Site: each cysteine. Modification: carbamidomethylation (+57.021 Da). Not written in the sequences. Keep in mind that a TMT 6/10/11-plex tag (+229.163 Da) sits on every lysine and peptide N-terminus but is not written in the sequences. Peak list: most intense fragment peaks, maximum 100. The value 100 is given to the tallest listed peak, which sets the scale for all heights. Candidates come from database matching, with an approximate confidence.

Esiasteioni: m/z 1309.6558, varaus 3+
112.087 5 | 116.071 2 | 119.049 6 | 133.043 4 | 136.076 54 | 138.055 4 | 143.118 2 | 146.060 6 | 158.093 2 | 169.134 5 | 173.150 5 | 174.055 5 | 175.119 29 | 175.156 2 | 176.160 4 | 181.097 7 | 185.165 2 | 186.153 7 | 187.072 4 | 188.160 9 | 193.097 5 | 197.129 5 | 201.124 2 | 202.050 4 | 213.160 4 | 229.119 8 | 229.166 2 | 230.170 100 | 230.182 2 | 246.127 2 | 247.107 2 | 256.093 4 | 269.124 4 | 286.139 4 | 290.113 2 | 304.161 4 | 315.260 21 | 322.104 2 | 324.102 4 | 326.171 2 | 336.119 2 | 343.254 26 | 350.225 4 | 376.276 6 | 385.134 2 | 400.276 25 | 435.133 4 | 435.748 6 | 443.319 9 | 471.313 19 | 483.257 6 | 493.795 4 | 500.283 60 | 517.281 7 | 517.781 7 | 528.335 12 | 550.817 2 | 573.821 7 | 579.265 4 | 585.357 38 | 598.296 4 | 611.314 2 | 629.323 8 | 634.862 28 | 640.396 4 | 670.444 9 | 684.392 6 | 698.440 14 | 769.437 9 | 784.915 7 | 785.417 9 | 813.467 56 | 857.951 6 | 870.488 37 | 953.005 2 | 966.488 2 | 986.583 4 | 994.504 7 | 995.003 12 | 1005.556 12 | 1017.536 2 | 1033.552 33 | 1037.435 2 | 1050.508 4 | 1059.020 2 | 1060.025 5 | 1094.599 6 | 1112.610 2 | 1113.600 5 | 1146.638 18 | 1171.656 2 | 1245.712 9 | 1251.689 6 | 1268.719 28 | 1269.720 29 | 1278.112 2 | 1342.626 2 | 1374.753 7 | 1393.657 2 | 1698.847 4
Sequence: IGAGGIDGYLVEYCLEGSEEW[+31.9898]VPANKEPVER (prob. 85%)
Mods: dioxidation on W21
Elemental formula: C168[13C]8H270N40[15N]2O57S
Monoisotopic mass: 3925.9450 Da
Precursor mass error: +0.2 ppm
Explained intensity: 82%
Bonds covered: 24 of 30
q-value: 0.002
Protein's organism: Mus musculus
Annotated peaks: 112.087 is R-NH3 immonium | 133.043 is C(cam) immonium | 136.076 is Y immonium | 158.093 is y1-NH3 | 169.134 is int. VP-CO | 175.119 is y1 | 185.165 is int. LV-CO | 187.072 is int. EG | 197.129 is int. VP | 201.124 is int. ID-CO | 213.160 is int. LV | 229.119 is int. ID | 230.170 is tag ion | 286.139 is int. GID | 304.161 is y2 | 315.260 is a1 | 324.102 is int. YC | 326.171 is int. EPV | 336.119 is int. DGY | 343.254 is b1 | 400.276 is b2 | 443.319 is a3 | 471.313 is b3 | 483.257 is y4-NH3 | 493.795 is y6²⁺ | 500.283 is y4 | 528.335 is b4 | 550.817 is y7²⁺ | 585.357 is b5 | 611.314 is y5-H2O | 629.323 is y5 | 634.862 is y9²⁺ | 640.396 is int. PANK | 670.444 is a6 | 684.392 is y10²⁺ | 698.440 is b6 | 769.437 is int. PANKE | 784.915 is y11-NH3²⁺ | 785.417 is y11-NH3²⁺ M+1 | 813.467 is b7 | 857.951 is y12²⁺ | 870.488 is b8 | 986.583 is y6 | 994.504 is y15²⁺ | 995.003 is y15²⁺ M+1 | 1005.556 is a9 | 1033.552 is b9 | 1050.508 is y16-NH3²⁺ | 1059.020 is y16²⁺ | 1146.638 is b10 | 1171.656 is y8 | 1245.712 is b11 | 1251.689 is y9-NH3 | 1268.719 is y9 | 1269.720 is y9 M+1 | 1374.753 is b12

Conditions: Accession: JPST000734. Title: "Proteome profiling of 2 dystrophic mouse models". The analysed material came from Mus musculus. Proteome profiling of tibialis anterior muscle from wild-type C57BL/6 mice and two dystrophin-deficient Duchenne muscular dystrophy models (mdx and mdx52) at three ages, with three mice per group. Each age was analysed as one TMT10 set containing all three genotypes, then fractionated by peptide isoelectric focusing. The sample: strain: C57BL/6 background; material: tibialis anterior muscle; health: mixed: healthy and Duchenne muscular dystrophy models; time: 80 weeks of age; multiplexed genotypes: wild type, mdx, mdx52 (3 mice each); fraction: IEF fraction 15. Enzyme: trypsin. The fragmentation method was HCD, and the measurements were made on Q Exactive.